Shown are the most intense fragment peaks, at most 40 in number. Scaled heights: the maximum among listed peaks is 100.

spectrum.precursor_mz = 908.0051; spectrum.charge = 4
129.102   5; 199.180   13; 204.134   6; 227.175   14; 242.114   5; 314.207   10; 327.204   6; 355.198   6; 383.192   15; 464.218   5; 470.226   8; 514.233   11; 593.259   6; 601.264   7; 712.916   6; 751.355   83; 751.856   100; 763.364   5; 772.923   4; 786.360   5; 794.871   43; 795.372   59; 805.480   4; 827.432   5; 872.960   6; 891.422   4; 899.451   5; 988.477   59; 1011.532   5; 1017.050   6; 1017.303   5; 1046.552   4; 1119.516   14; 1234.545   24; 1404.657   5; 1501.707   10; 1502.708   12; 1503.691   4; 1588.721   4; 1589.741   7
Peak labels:
y16^2+ 872.960
y19^2+ +AYI 1046.552
b13^2+ 712.916
First choice: KVAKVRLTNGEEVIAYIGGEGHNLQEHSIVLVR, uncertain
Likely co-fragmented peptide: IISPGIDMPGAAVEMEGK, 2+, precursor 907.96. Ions: y2 204.134, b2 227.175, b3 314.207, y4 464.218, y5 593.259, y7 763.364, b8 827.432, y9 891.422, y10 988.477, y11 1119.516, y12 1234.545, y14 1404.657, y15 1501.707

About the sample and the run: The material is from Akkermansia muciniphila ATCC BAA-835. Proteins were digested with trypsin. Instrument: Orbitrap Exploris 480; fragmentation: HCD.